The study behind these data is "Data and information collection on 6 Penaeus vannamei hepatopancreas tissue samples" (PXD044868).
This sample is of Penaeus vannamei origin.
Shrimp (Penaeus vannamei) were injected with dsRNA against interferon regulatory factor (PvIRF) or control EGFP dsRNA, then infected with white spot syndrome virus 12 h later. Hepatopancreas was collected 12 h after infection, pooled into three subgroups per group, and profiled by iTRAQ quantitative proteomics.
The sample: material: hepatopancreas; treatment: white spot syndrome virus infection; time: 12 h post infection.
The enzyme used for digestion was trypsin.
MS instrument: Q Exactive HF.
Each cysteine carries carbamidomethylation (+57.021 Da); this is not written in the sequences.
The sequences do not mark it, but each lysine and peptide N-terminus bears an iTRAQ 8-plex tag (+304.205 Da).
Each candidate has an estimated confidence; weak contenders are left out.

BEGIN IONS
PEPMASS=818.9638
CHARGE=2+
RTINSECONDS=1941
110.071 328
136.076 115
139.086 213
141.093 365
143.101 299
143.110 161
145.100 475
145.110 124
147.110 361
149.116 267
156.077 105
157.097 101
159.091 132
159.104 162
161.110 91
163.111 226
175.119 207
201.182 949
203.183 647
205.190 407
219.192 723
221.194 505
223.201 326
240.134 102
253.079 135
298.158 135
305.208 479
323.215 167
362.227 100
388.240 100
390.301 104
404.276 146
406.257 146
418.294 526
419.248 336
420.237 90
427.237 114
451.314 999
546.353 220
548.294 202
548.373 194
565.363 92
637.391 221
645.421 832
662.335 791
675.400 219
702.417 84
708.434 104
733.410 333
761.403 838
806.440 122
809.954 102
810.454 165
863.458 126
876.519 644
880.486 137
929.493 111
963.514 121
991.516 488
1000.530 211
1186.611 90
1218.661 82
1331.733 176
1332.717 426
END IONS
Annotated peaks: 451.314 is y1, 761.403 is b4, 662.335 is b3, 876.519 is y5, 305.208 is intact tag, 419.248 is b1, 733.410 is a4, 637.391 is y2, 1000.530 is b7, 548.294 is b2, 810.454 is p-NH3 2+, 159.091 is Imm-W, 929.493 is b6, 708.434 is y3, 809.954 is p-H2O 2+, 240.134 is int. PAA, 1186.611 is b8, 1218.661 is y8
Proposed peptides:
1) NENVPAAWK (prob. 99%)
Theoretical neutral mass: 1635.9194 Da; Precursor mass error: -3.9 ppm; Cleavages seen: 7 of 8